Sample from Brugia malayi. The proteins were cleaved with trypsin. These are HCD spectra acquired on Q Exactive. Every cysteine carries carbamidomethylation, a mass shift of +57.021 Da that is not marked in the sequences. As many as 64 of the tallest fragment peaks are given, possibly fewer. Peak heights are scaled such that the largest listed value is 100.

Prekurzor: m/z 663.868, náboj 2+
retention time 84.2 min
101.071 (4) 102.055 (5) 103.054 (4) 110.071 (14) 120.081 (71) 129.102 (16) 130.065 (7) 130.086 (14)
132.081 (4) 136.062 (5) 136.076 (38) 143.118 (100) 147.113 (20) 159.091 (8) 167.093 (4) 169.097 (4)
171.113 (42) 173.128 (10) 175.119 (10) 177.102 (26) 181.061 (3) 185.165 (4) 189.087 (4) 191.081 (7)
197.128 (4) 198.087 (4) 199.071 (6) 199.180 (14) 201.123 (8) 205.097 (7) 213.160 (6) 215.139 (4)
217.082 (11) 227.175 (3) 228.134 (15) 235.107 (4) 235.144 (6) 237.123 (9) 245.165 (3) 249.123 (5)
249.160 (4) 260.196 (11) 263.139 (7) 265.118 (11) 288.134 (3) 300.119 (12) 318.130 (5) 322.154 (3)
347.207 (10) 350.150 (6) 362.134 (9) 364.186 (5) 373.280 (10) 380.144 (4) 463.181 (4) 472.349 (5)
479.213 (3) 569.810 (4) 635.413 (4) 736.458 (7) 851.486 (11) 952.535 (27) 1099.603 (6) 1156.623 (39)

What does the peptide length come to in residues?
12 residues in total.

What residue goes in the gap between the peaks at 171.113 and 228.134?
Delta = 57.021; match: glycine (G) (residue mass 57.021).

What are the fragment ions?
120.081 -> Imm-F, 129.102 -> y1-H2O, 130.086 -> y1-NH3, 136.076 -> Imm-Y, 143.118 -> a2, 147.113 -> y1, 171.113 -> b2, 177.102 -> internal GF-CO, 185.165 -> internal VL-CO, 189.087 -> internal TD-CO, 199.071 -> internal TD-H2O, 199.180 -> internal LI-CO, 205.097 -> internal GF, 213.160 -> internal VL, 217.082 -> internal TD, 227.175 -> internal LI, 228.134 -> b3, 235.144 -> internal YV-CO, 237.123 -> internal TY-CO, 249.123 -> internal FT, 260.196 -> y2, 263.139 -> internal YV, 265.118 -> internal TY, 300.119 -> internal TDT-H2O, 318.130 -> internal TDT, 362.134 -> internal DTY-H2O, 364.186 -> internal TYV, 373.280 -> y3, 380.144 -> internal DTY, 472.349 -> y4, 479.213 -> internal DTYV, 569.810 -> y10-H2O^2, 635.413 -> y5, 736.458 -> y6, 851.486 -> y7, 952.535 -> y8, 1099.603 -> y9, 1156.623 -> y10

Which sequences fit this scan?
1. AVGFTDTYVLIK (prob. 0.99)

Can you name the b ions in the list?
b2 and b3.